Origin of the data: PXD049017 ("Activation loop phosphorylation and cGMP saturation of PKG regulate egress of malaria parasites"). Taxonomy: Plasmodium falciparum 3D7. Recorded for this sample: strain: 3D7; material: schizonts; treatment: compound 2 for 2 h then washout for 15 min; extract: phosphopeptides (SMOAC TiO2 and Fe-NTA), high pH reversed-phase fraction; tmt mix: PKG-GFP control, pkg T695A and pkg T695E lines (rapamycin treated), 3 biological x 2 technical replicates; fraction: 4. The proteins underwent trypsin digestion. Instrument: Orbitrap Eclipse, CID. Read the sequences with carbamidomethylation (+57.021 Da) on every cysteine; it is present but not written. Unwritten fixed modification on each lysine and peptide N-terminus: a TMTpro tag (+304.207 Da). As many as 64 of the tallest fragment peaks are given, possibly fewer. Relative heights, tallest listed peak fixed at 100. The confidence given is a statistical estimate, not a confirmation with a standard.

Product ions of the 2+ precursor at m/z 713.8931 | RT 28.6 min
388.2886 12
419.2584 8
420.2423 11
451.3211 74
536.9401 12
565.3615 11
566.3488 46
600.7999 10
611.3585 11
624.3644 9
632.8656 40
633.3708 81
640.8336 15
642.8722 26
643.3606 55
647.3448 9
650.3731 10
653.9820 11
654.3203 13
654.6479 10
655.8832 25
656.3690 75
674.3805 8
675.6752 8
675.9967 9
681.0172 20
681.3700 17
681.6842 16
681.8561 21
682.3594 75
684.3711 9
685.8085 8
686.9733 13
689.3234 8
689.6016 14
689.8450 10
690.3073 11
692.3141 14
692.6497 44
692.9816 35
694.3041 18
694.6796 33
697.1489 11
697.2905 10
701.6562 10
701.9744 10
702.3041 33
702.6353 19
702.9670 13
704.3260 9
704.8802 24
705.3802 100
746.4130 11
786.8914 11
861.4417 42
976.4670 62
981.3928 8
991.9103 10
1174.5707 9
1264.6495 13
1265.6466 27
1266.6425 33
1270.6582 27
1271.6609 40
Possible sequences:
1) NNNVDDK	probable
Modifications: only the fixed ones; Elemental formula: C47[13C]14H101N13[15N]4O21; Theoretical neutral mass: 1425.7709 Da; Precursor error: +0.5 ppm
Annotation:
451.3211  y1
566.3488  y2
681.3700  y3
419.2584  b1
647.3448  b3
746.4130  b4
861.4417  b5
976.4670  b6
705.3802  parent-NH3²⁺